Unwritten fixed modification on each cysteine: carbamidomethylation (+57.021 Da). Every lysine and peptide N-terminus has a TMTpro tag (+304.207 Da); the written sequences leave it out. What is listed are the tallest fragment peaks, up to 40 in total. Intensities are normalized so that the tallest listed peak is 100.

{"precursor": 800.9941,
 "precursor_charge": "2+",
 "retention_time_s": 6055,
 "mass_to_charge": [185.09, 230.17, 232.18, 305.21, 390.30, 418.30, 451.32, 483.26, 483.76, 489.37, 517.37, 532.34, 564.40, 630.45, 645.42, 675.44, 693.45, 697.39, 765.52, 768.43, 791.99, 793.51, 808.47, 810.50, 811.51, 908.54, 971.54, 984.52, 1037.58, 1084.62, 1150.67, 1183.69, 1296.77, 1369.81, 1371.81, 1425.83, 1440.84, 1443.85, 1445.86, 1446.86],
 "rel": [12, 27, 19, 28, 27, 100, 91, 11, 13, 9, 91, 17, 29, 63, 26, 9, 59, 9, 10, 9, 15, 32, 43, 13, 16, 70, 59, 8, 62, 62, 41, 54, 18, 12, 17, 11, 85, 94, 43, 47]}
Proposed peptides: {"LVLYDEIK": "50%", "LVLYDELK": "50%"}
I/L variants: identical fragment masses.
Neutral mass: 1599.974 Da
Peak identities (first sequence): tag ion = 305.21, a1 = 390.30, b1 = 418.30, y1 = 451.32, a2 = 489.37, b2 = 517.37, y2 = 564.40, b3 = 630.45, y3-18 = 675.44, y3 = 693.45, a4 = 765.52, precursor-18^2 = 791.99, b4 = 793.51, y4 = 808.47, b5 = 908.54, y5 = 971.54, b6 = 1037.58, y6 = 1084.62, b7 = 1150.67, y7 = 1183.69

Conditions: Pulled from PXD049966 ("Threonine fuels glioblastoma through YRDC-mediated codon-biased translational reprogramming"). The analysed material came from Homo sapiens. Cell pellets lysed in NP-40 buffer with protease and phosphatase inhibitors; 50 µg protein trypsin-digested, TMTpro labelled, fractionated, and analysed on an Orbitrap Fusion Lumos with MS2 acquisition. Sample details: strain: GSC456; material: glioblastoma stem cells; health: glioblastoma; fraction: 04. The digest was prepared with trypsin. Instrument used: Orbitrap Fusion Lumos. Fragmentation used: HCD.